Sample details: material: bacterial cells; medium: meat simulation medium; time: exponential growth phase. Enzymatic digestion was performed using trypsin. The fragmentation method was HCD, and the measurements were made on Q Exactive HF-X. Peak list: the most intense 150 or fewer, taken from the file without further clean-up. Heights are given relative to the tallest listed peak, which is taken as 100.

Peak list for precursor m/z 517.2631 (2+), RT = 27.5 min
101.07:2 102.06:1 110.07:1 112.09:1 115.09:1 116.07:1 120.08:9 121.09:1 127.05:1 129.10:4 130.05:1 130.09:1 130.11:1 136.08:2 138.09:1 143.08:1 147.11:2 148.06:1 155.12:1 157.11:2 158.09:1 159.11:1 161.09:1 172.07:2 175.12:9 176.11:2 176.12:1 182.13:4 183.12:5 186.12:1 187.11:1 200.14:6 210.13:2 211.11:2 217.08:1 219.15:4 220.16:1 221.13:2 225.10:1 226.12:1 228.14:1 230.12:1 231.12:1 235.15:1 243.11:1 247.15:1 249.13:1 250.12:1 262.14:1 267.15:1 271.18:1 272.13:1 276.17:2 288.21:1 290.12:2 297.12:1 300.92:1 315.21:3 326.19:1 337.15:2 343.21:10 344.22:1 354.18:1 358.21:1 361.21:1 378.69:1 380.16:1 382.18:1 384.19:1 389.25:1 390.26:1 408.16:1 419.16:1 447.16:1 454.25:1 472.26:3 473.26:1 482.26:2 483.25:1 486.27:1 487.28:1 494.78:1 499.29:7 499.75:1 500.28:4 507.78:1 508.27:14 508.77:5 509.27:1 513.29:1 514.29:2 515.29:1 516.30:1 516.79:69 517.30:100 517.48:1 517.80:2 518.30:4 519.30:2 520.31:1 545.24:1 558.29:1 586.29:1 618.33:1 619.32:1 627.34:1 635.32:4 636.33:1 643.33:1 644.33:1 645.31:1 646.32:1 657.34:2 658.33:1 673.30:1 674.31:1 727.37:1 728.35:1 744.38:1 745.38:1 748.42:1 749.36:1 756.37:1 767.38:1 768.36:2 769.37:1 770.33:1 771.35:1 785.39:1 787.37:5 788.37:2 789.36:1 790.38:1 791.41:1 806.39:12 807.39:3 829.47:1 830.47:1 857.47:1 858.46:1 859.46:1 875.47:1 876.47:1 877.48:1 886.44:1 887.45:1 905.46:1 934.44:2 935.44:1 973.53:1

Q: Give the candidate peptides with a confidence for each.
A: QVGNYEPAR
Match probability: 99%

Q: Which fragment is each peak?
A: 101.07 a1; 102.06 imm E; 112.09 imm R-NH3; 136.08 imm Y; 157.11 y1-H2O; 158.09 y1-NH3; 175.12 y1; 176.12 y1 13C; 200.14 a2; 210.13 b2-H2O; 211.11 b2-NH3; 228.14 b2; 267.15 b3-H2O; 326.19 y3-NH3; 343.21 y3; 344.22 y3 13C; 382.18 b4-NH3; 454.25 y4-H2O; 472.26 y4; 473.26 y4 13C; 545.24 b5-NH3; 635.32 y5; 636.33 y5 13C; 673.30 b6-H2O; 674.31 b6-H2O 13C; 749.36 y6; 789.36 y7-NH3; 806.39 y7; 807.39 y7 13C; 905.46 y8